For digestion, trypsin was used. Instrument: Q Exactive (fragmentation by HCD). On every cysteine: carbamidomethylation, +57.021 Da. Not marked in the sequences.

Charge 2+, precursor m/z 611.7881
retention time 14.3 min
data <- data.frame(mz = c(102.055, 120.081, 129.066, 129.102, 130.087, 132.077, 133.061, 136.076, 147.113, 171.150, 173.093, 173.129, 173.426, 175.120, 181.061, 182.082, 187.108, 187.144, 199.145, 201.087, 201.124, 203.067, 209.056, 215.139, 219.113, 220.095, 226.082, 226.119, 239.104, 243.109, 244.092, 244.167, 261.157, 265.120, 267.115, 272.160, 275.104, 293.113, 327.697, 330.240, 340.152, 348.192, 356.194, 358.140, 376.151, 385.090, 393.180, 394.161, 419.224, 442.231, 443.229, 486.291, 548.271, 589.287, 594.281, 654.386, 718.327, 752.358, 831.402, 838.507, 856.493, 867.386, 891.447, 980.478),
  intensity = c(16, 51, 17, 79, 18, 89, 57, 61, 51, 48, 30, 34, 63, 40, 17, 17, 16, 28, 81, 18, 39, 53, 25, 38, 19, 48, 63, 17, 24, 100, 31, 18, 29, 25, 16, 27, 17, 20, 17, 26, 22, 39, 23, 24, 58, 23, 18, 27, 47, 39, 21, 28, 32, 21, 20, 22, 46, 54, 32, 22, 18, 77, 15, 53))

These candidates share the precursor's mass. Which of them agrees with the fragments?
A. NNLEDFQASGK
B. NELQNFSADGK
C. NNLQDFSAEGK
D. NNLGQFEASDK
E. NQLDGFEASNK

It's E: NQLDGFEASNK.

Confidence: 99%
Peaks accounted for: 147.113 = y1, 261.157 = y2, 348.192 = y3, 419.224 = y4, 548.271 = y5, 752.358 = y7, 867.386 = y8, 980.478 = y9, 243.109 = b2, 356.194 = b3, 129.102 = y1-H2O, 130.087 = y1-NH3, 226.082 = b2-NH3, 102.055 = Imm-E, 120.081 = Imm-F